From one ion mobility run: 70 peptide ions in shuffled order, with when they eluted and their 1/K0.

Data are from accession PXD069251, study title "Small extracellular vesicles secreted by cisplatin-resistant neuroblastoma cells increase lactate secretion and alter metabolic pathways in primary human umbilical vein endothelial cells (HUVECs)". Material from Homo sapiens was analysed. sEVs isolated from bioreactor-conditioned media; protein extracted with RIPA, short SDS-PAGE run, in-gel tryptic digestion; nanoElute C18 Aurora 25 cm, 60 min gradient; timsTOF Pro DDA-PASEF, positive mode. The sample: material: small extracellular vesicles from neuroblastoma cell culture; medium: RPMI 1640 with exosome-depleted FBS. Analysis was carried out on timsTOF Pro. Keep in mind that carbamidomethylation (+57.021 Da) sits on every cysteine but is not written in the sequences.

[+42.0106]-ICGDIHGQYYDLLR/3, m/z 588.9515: 40.5 min, 1/K0 0.897
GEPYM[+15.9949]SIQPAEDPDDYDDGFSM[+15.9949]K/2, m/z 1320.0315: 33.1 min, 1/K0 1.245
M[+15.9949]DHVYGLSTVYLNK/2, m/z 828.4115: 29.2 min, 1/K0 1.080
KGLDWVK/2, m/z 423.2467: 17.8 min, 1/K0 0.780
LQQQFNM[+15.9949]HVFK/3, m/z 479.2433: 19.3 min, 1/K0 0.764
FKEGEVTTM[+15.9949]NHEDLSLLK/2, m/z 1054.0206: 25.2 min, 1/K0 1.206
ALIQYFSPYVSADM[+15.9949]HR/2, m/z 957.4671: 38.5 min, 1/K0 1.155
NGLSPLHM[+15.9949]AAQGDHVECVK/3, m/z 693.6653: 18.2 min, 1/K0 0.963
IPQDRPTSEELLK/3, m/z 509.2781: 19.9 min, 1/K0 0.826
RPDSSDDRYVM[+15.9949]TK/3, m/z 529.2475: 9.5 min, 1/K0 0.810
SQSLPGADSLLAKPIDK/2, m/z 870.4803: 31.1 min, 1/K0 1.132
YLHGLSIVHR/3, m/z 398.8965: 18.6 min, 1/K0 0.718
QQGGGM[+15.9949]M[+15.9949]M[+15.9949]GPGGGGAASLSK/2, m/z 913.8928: 11.9 min, 1/K0 1.072
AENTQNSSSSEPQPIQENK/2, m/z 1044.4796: 12.3 min, 1/K0 1.138
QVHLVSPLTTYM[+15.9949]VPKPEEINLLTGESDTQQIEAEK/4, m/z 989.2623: 45.2 min, 1/K0 1.152
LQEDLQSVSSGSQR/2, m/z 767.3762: 18.7 min, 1/K0 1.009
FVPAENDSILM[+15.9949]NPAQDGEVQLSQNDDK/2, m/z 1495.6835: 37.1 min, 1/K0 1.355
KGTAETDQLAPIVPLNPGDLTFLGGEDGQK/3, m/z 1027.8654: 51.8 min, 1/K0 1.038
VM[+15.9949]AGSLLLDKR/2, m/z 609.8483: 20.7 min, 1/K0 0.940
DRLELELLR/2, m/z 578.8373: 34.3 min, 1/K0 0.910
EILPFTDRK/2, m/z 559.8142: 24.1 min, 1/K0 0.883
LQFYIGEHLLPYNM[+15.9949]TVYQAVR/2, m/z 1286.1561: 46.5 min, 1/K0 1.375
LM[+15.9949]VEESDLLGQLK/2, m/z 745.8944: 39.6 min, 1/K0 1.021
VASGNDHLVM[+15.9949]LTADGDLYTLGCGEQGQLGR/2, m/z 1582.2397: 39.9 min, 1/K0 1.406
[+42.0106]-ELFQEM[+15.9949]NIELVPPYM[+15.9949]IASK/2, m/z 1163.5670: 52.3 min, 1/K0 1.275
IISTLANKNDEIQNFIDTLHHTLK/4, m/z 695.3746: 45.0 min, 1/K0 0.907
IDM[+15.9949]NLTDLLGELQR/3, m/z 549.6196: 50.5 min, 1/K0 0.830
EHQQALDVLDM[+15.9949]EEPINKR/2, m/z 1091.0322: 25.6 min, 1/K0 1.255
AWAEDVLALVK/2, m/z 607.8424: 49.4 min, 1/K0 0.944
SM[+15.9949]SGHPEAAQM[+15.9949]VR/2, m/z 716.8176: 9.1 min, 1/K0 0.960
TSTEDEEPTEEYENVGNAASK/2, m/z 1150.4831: 22.3 min, 1/K0 1.193
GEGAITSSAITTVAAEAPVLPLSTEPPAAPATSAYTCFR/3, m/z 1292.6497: 53.1 min, 1/K0 1.277
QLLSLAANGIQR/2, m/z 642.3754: 32.5 min, 1/K0 0.949
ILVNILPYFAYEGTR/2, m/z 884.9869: 54.8 min, 1/K0 1.136
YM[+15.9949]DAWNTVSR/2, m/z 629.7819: 21.4 min, 1/K0 0.906
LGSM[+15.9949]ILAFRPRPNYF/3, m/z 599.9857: 39.0 min, 1/K0 0.840
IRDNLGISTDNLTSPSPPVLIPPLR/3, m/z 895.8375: 47.1 min, 1/K0 0.974
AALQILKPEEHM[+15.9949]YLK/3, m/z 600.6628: 26.5 min, 1/K0 0.865
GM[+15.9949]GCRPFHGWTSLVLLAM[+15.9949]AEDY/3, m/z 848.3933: 50.3 min, 1/K0 0.950
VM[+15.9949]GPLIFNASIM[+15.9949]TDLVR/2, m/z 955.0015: 47.5 min, 1/K0 1.148
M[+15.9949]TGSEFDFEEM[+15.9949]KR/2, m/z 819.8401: 19.8 min, 1/K0 1.076
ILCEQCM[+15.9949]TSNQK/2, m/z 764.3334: 11.0 min, 1/K0 1.010
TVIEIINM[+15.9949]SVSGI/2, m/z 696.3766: 51.7 min, 1/K0 0.984
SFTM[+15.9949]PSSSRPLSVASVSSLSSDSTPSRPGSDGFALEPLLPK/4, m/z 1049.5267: 44.9 min, 1/K0 1.219
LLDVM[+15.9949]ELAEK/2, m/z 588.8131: 32.6 min, 1/K0 0.917
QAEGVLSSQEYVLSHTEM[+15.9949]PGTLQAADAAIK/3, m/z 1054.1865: 38.8 min, 1/K0 1.091
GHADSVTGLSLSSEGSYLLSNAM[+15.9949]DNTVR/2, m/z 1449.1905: 41.3 min, 1/K0 1.358
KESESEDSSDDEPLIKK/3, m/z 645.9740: 11.4 min, 1/K0 0.879
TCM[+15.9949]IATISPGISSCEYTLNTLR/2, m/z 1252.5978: 41.3 min, 1/K0 1.283
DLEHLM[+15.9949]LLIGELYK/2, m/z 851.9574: 54.9 min, 1/K0 1.091
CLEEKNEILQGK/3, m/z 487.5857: 16.9 min, 1/K0 0.791
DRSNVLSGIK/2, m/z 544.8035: 17.8 min, 1/K0 0.871
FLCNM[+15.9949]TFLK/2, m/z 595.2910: 31.2 min, 1/K0 0.920
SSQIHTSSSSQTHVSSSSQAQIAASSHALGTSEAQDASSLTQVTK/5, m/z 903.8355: 26.5 min, 1/K0 1.106
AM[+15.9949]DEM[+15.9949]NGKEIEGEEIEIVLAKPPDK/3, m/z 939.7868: 33.2 min, 1/K0 1.114
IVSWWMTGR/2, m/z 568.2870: 38.6 min, 1/K0 0.860
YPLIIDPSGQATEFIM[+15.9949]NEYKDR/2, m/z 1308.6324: 46.5 min, 1/K0 1.309
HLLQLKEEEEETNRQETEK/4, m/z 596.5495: 15.1 min, 1/K0 0.822
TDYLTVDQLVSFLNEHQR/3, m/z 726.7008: 52.4 min, 1/K0 0.959
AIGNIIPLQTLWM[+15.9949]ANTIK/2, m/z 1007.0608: 54.7 min, 1/K0 1.171
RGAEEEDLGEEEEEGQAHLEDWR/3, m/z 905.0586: 29.3 min, 1/K0 0.980
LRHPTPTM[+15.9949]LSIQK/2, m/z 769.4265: 15.5 min, 1/K0 1.053
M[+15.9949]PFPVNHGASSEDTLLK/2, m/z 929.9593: 25.7 min, 1/K0 1.127
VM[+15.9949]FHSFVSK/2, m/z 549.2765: 19.3 min, 1/K0 0.885
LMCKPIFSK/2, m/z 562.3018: 19.2 min, 1/K0 0.899
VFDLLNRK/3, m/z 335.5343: 25.0 min, 1/K0 0.684
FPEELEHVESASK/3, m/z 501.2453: 23.4 min, 1/K0 0.831
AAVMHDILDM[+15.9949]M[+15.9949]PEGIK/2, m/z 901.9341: 30.9 min, 1/K0 1.125
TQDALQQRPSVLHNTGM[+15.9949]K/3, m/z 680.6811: 14.5 min, 1/K0 0.938
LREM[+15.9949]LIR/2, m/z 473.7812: 13.7 min, 1/K0 0.831